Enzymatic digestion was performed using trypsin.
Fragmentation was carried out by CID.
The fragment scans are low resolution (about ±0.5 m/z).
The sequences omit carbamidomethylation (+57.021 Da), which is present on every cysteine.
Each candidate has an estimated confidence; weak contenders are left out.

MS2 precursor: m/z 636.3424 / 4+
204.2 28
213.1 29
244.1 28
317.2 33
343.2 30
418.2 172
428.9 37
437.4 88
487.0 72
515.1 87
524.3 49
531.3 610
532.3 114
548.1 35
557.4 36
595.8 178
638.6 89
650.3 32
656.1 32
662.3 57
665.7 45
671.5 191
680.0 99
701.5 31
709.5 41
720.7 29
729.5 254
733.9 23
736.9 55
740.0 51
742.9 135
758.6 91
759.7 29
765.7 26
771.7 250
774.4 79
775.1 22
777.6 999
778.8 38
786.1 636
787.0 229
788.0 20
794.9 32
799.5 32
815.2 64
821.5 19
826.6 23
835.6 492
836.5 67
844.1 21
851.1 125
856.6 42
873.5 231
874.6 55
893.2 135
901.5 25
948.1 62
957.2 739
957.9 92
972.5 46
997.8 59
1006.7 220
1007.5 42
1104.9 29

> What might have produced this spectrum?
VILDCERDKVNDIVDQVITIGK (0.99)

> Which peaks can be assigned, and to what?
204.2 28 y2
213.1 29 b2
244.1 28 n/a
317.2 33 y3
343.2 30 n/a
418.2 172 y4
428.9 37 n/a
437.4 88 y8++
487.0 72 n/a
515.1 87 y14+++
524.3 49 n/a
531.3 610 y5
532.3 114 y5 13C
548.1 35 n/a
557.4 36 n/a
595.8 178 b15+++
638.6 89 b16+++
650.3 32 n/a
656.1 32 n/a
662.3 57 n/a
665.7 45 n/a
671.5 191 b17+++ or b11++
680.0 99 n/a
701.5 31 n/a
709.5 41 n/a
720.7 29 n/a
729.5 254 b12++
733.9 23 n/a
736.9 55 n/a
740.0 51 n/a
742.9 135 b19+++
758.6 91 y7
759.7 29 y7 13C
765.7 26 n/a
771.7 250 y14++
774.4 79 n/a
775.1 22 n/a
777.6 999 n/a
778.8 38 n/a
786.1 636 b13++
787.0 229 n/a
788.0 20 n/a
794.9 32 n/a
799.5 32 n/a
815.2 64 n/a
821.5 19 n/a
826.6 23 n/a
835.6 492 b14++
836.5 67 n/a
844.1 21 n/a
851.1 125 n/a
856.6 42 n/a
873.5 231 y8
874.6 55 y8 13C
893.2 135 b15++
901.5 25 n/a
948.1 62 n/a
957.2 739 b16++
957.9 92 n/a
972.5 46 y9
997.8 59 n/a
1006.7 220 b17++
1007.5 42 n/a
1104.9 29 n/a

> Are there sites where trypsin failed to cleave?
2: after R7 and K9.

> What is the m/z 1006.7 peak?
The peak at m/z 1006.7 is the ion b17++, which here means the first 17 residues (VILDCERDKVNDIVDQV), charge 2+.

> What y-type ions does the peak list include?
y2, y3, y4, y5, y7, y8, y9 and y14.

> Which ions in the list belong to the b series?
b2, b12, b13, b14, b15, b16, b17 and b19.